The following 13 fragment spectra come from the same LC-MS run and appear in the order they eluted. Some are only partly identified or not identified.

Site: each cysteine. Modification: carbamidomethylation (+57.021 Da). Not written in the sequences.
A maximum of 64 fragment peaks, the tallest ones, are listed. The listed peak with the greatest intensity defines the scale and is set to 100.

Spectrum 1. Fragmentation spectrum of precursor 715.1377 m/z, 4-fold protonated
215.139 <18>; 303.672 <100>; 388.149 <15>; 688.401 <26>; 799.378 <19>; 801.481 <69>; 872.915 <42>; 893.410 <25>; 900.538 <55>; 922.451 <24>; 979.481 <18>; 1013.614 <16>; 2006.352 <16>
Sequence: GKNKPTFTPHTDTGDFVIVINAEKVK selected as M+1, 60%
Ion assignments: y6 = 688.401, b15^2 = 799.378, y7 = 801.481, b16^2 = 872.915, y8 = 900.538, b17^2 = 922.451

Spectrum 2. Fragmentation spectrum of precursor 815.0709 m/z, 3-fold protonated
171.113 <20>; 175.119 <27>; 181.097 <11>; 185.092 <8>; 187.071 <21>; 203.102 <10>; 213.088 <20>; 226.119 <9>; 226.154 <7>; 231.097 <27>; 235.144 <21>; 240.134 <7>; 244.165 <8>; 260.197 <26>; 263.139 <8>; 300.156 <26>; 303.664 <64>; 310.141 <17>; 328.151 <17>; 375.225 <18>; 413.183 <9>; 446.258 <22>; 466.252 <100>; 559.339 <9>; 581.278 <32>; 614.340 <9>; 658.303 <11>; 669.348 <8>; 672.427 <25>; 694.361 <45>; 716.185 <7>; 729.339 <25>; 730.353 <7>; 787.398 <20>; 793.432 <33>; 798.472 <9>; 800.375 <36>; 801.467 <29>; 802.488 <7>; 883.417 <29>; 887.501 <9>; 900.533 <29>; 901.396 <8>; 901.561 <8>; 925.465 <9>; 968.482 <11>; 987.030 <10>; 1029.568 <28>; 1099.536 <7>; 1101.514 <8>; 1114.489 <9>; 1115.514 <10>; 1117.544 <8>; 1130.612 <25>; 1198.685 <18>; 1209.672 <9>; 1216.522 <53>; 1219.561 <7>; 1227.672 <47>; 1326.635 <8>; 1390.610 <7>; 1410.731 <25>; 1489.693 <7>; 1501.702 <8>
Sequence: KQE[Methyl]EEAATEADPTEVELLADIK, 30% / KQEE[Methyl]EAATEADPTEVELLADIK, 30% / KQEEE[Methyl]AATEADPTEVELLADIK, 30%
Ion assignments (top candidate): b2-NH3 = 240.134, y2 = 260.197, internal-PTE = 328.151, y3 = 375.225, y4 = 446.258, y5 = 559.339, y11^2 = 614.340, b5 = 658.303, y6 = 672.427, b6 = 729.339, b7 = 800.375, y7 = 801.467, b8-H2O = 883.417, y8 = 900.533, y9 = 1029.568, b10 = 1101.514, y10 = 1130.612, y11-H2O = 1209.672, b11 = 1216.522, y11 = 1227.672

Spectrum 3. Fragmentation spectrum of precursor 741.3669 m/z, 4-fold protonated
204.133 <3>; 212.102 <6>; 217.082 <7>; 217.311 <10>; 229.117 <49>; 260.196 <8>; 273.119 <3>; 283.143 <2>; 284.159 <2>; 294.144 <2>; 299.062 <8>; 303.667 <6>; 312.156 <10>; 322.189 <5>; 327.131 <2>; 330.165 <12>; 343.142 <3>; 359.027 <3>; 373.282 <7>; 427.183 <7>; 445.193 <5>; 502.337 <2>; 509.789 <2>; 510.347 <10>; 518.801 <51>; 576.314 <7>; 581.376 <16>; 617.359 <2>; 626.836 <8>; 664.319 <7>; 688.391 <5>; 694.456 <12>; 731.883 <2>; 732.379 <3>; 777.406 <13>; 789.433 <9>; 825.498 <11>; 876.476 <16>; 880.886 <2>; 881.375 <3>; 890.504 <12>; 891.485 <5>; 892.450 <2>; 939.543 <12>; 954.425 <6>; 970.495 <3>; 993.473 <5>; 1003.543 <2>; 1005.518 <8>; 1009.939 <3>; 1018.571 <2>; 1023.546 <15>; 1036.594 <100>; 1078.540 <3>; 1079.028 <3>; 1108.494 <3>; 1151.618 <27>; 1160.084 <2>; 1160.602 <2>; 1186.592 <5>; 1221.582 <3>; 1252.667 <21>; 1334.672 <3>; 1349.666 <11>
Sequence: LGAESNAYTTFDKTIYYFSTADNIKK selected as M+1, 75% / LGAESN[Deamidated]AYTTFDKTIYYFSTADNIKK, 15%
Ion assignments (top candidate): y4 = 502.337, y5 = 617.359, y6 = 688.391, y12^2 = 731.883, y12^2 iso1 = 732.379, y7 = 789.433, y8 = 876.476, y9-H2O = 1005.518, y9 = 1023.546, y18^2 = 1078.540, y19^2 = 1160.084, y10 = 1186.592, b22-H2O^2 = 1221.582, y11 = 1349.666

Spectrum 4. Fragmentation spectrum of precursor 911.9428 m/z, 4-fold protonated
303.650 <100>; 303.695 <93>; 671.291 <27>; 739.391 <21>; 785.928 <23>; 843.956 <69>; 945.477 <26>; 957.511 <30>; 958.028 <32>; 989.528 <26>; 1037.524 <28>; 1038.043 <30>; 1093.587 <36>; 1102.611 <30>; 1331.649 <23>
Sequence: SGSDQTIYMSCDILCNIDLQ[Deamidated]QVIHLHNANKR, 25% / SGSDQTIYMSCDILCNIDLQQ[Deamidated]VIHLHNANKR, 25% / SGSDQTIYMSCDILCN[Deamidated]IDLQQVIHLHNANKR, 10%
Ion assignments (top candidate): b7-H2O = 671.291, y6 = 739.391, y16^2 = 957.511, y8 = 989.528, y17^2 = 1037.524, y9 = 1102.611, y22^2 = 1331.649

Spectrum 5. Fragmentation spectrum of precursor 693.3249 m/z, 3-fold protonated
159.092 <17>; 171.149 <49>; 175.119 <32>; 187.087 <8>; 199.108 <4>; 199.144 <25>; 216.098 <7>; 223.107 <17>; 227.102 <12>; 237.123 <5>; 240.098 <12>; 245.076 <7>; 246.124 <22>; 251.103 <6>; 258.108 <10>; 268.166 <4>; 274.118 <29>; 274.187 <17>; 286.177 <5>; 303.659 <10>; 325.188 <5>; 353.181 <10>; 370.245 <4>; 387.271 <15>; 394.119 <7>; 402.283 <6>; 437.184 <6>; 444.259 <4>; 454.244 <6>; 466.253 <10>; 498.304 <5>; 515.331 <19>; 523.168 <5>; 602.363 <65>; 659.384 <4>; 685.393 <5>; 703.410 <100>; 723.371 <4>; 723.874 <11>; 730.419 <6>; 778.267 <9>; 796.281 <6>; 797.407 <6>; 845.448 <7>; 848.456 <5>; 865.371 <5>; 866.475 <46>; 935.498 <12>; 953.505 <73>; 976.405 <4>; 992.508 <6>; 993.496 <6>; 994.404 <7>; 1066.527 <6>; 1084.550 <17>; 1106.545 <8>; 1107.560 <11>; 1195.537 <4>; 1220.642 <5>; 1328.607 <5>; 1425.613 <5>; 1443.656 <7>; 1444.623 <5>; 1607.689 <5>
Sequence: VVSWYDN[Deamidated]EMSYTSQLVR, 95%
Explained intensity: 76%
Backbone bonds with an ion: 14 of 16
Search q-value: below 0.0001
Ion assignments: W immonium = 159.092, a2 = 171.149, y1 = 175.119, b2 = 199.144, internal-SQ = 216.098, internal-SY-CO = 223.107, internal-N[Deamidated]E = 245.076, internal-SW-CO = 246.124, internal-SY = 251.103, b3-H2O = 268.166, internal-SW = 274.118, y2 = 274.187, b3 = 286.177, y3-NH3 = 370.245, y3 = 387.271, internal-SWY = 437.184, b4-H2O = 454.244, y4-NH3 = 498.304, y4 = 515.331, internal-YDN[Deamidated]E = 523.168, y5 = 602.363, y6-H2O = 685.393, y6 = 703.410, y7-H2O = 848.456, b7 = 865.371, y7 = 866.475, y8-H2O = 935.498, y8 = 953.505, b8-H2O = 976.405, b8 = 994.404, y9-H2O = 1066.527, y9 = 1084.550, y11 = 1328.607, y12-H2O = 1425.613, y12 = 1443.656

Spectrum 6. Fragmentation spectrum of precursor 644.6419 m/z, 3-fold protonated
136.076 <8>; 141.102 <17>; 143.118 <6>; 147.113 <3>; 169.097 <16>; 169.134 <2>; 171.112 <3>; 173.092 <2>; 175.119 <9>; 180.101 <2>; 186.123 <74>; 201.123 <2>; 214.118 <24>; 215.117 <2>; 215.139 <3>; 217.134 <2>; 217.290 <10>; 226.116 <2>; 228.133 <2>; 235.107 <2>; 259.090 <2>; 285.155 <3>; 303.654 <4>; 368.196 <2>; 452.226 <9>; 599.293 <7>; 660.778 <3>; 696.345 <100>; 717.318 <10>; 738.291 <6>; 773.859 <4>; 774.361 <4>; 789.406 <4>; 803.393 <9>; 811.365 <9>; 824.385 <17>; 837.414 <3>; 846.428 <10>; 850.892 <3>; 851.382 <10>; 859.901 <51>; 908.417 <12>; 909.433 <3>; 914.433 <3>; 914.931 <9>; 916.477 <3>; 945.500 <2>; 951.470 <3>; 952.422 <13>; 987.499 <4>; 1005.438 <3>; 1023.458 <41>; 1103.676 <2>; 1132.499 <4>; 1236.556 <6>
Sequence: NVATILTAEADDPFGYGR + a sodium ion in place of a proton (+21.982 Da) (site open), 90%
Ion assignments: Y immonium = 136.076, internal-VA-CO = 143.118, internal-VA = 171.112, internal-AT = 173.092, y1 = 175.119, a2 = 186.123, b2 = 214.118, internal-TI = 215.139, b3 = 285.155, b4-H2O = 368.196, y4 = 452.226, y5 = 599.293, y12^2 = 660.778, y6 = 696.345, y13^2 = 717.318, y14^2 = 773.859, y14^2 iso1 = 774.361, y7 = 811.365, y15^2 = 824.385, y16-H2O^2 = 850.892, y16-NH3^2 = 851.382, y16^2 = 859.901, y17^2 = 909.433

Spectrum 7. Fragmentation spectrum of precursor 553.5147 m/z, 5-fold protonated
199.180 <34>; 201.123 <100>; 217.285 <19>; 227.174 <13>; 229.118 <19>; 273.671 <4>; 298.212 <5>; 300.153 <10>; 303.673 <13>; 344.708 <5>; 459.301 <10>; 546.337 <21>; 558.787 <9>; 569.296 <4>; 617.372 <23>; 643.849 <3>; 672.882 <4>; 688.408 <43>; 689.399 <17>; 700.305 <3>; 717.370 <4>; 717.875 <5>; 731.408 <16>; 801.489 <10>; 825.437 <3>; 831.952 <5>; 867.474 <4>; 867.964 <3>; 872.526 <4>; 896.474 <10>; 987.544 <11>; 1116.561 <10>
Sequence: DIALLLSEKVSHQDILDAIAASGVKR selected as M+1, 90%
Explained intensity: 71%
Backbone bonds with an ion: 10 of 25
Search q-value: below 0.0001
Ion assignments: internal-LL-CO = 199.180, a2 = 201.123, internal-LL = 227.174, b2 = 229.118, y5^2 = 273.671, internal-IAL = 298.212, b3 = 300.153, y7^2 = 344.708, y4 = 459.301, y5 = 546.337, y6 = 617.372, y7 = 688.408, y8 = 801.489, b15^2 = 831.952, y9 = 872.526, y10 = 987.544

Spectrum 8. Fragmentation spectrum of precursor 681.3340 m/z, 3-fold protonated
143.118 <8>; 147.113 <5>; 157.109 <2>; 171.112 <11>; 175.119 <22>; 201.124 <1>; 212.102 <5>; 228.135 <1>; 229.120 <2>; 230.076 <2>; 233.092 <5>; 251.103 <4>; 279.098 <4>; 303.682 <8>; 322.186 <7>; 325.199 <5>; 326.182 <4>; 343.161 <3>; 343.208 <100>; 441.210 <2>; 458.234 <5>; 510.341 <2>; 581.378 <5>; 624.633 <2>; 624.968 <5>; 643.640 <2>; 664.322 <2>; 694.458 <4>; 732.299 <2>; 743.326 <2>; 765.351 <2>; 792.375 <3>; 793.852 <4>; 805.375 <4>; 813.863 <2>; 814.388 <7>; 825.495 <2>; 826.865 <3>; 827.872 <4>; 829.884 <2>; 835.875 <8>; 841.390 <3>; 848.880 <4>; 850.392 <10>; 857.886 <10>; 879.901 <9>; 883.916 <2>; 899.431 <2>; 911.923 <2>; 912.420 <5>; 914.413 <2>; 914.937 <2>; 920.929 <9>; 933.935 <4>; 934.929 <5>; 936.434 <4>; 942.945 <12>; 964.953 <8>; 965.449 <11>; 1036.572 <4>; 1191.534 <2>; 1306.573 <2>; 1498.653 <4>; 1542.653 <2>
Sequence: IGIGGFNALTALSTTEDPAR + a calcium ion in place of two protons (+37.947 Da) (site open), 40%
Ion assignments: a2 = 143.118, y1-H2O = 157.109, b2 = 171.112, y1 = 175.119, internal-LS = 201.124, internal-GIG = 228.135, y3-H2O = 325.199, y3-NH3 = 326.182, y3 = 343.208, y4-NH3 = 441.210, y4 = 458.234, y18^3 = 624.633, y19^3 = 643.640, y17^2 = 879.901, y18^2 = 936.434, y19^2 = 964.953, y19^2 iso1 = 965.449

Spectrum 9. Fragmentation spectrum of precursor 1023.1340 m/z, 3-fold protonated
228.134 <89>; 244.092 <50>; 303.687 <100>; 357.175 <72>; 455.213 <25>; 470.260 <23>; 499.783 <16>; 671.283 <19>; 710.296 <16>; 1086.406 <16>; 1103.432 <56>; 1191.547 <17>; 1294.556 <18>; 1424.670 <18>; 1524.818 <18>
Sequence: NIELYEDENTKSVLDLSPLEDEGSNEN selected as M+1, 50% / NIELYEDEN[Deamidated]TKSVLDLSPLEDEGSNEN, 5%
Ion assignments (top candidate): b2 = 228.134, y2-H2O = 244.092, b3 = 357.175, internal-PLED = 455.213, b4 = 470.260, y10-NH3 = 1086.406, y10 = 1103.432

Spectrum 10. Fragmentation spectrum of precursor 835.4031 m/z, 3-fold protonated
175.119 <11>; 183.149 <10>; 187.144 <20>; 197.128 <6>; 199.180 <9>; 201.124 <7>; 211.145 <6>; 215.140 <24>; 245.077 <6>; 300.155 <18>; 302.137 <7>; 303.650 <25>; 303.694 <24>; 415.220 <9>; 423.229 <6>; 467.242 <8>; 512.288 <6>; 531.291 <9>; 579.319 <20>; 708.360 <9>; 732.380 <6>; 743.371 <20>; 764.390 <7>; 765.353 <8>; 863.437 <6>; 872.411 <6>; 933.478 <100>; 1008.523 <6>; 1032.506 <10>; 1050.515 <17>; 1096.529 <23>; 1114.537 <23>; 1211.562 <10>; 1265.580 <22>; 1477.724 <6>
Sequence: MDLKNYIATIEDYPQEGVTFR selected as M+1, 90%
Explained intensity: 45%
Backbone bonds with an ion: 9 of 20
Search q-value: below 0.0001
Ion assignments: y1 = 175.119, internal-ED = 245.077, y3 = 423.229, y8^2 = 467.242, y5 = 579.319, y6 = 708.360, b6 = 765.353, y8 = 933.478, b9-H2O = 1032.506, b9 = 1050.515, y9 = 1096.529, y10 = 1211.562

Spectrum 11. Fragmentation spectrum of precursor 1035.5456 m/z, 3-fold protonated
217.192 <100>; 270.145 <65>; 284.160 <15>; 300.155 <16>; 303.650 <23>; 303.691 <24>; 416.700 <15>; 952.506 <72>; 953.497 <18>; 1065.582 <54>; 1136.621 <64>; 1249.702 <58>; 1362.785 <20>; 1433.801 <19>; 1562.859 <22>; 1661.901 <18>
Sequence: VSTINNNQELEEAVEALLALGYKTNELK selected as M+1, 55%
Ion assignments: b3-H2O = 270.145, internal-EAV = 300.155, y8 = 952.506, y9 = 1065.582, y10 = 1136.621, y11 = 1249.702, y12 = 1362.785, y14 = 1562.859

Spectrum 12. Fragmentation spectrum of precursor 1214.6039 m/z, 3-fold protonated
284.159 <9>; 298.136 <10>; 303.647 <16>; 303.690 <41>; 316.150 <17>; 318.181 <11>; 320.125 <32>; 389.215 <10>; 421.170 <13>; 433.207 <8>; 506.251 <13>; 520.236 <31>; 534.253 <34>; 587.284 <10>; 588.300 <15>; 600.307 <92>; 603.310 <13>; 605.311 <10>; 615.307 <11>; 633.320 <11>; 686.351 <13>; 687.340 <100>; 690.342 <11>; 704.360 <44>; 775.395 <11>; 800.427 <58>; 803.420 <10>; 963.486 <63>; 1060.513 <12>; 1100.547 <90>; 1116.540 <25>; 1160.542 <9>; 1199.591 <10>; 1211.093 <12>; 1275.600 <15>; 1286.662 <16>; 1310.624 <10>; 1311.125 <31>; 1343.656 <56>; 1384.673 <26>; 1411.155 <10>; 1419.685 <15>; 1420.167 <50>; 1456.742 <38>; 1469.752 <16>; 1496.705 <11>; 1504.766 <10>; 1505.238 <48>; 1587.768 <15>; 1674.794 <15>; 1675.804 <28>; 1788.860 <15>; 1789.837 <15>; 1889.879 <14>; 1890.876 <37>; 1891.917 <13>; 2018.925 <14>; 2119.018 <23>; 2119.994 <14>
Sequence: VTDFGIAVAFAETSLTQTN[Deamidated]SMLGSVHYLSPEQAR, 65% / VTDFGIAVAFAETSLTQ[Deamidated]TNSMLGSVHYLSPEQAR, 20%
Ion assignments (top candidate): b3-H2O = 298.136, b3 = 316.150, internal-FGI = 318.181, internal-DFG = 320.125, internal-FGIA = 389.215, internal-TDFG = 421.170, internal-DFGI = 433.207, b5 = 520.236, y5 = 600.307, b6-H2O = 615.307, b6 = 633.320, b7-H2O = 686.351, y6 = 687.340, b7 = 704.360, y7 = 800.427, b8 = 803.420, y8 = 963.486, y19^2 = 1060.513, y9 = 1100.547, y21^2 = 1160.542, y10 = 1199.591, y22^2 = 1211.093, y23^2 = 1275.600, y11 = 1286.662, y24^2 = 1311.125, y12 = 1343.656, y25^2 = 1384.673, y26-H2O^2 = 1411.155, y26^2 = 1420.167, y13 = 1456.742, y28-NH3^2 = 1496.705, b15-H2O = 1504.766, y28^2 = 1505.238, y14 = 1587.768, y15 = 1674.794, y15 iso1 = 1675.804, y16 = 1789.837, y17 = 1890.876, y18 = 2018.925, y19 = 2119.994

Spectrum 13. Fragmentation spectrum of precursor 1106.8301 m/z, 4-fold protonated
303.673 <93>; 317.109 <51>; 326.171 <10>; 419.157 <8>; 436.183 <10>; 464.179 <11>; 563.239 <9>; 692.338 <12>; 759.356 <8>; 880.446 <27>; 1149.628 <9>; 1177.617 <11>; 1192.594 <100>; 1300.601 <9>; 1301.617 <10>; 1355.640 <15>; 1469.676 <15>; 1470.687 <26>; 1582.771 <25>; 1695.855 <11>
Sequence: SNDFVLTPEMLEEAILKEGEALKAVILNYPTNPTGVTYSR selected as M+1, 60%
Ion assignments: b3 = 317.109, b4 = 464.179, b5 = 563.239, b7-H2O = 759.356, y8 = 880.446, y11 = 1192.594, y12 = 1355.640, y13 = 1469.676, y13 iso1 = 1470.687, y14 = 1582.771, y15 = 1695.855

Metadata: Species sampled: Streptococcus mutans serotype C. Enzymatic digestion was performed using trypsin. Spectra from Q Exactive HF.